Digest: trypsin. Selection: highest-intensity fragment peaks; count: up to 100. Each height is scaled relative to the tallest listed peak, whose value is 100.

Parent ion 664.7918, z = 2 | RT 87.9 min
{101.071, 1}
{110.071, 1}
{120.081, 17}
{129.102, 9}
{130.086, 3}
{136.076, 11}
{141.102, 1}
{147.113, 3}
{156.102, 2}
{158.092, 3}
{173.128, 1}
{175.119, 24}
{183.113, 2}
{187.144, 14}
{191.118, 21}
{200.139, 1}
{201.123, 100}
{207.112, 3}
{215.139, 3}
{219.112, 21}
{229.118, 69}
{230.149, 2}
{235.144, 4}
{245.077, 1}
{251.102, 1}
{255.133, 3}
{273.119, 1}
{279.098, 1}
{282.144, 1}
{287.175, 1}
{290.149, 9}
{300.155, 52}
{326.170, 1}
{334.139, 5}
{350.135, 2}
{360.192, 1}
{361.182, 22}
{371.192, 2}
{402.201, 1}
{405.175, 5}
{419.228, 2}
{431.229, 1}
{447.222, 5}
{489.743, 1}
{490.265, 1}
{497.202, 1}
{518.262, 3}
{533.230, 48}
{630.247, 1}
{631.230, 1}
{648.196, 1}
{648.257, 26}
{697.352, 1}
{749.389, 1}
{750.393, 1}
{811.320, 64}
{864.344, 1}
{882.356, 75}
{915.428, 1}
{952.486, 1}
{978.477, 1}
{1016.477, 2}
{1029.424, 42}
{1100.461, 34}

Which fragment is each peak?
y1 = 175.12; y3 = 361.18; y5 = 533.23; y6 = 648.26; y7 = 811.32; y8 = 882.36; y9 = 1029.42; y10 = 1100.46; b2 = 229.12; b3 = 300.16; b4 = 447.22; b5 = 518.26; y1-NH3 = 158.09; y2-NH3 = 273.12; y6-H2O = 630.25; y6-NH3 = 631.23; y8-H2O = 864.34; b3-H2O = 282.14; a2 = 201.12; a4 = 419.23; a5 = 490.27; internal AF-CO = 191.12; internal AF = 219.11; internal YD-CO = 251.10; internal YD = 279.10; internal AFA = 290.15; internal AYD = 350.14; internal FAYD = 497.20; imm. F = 120.08; imm. Y = 136.08

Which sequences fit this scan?
* DIAFAYDGDADR (99%)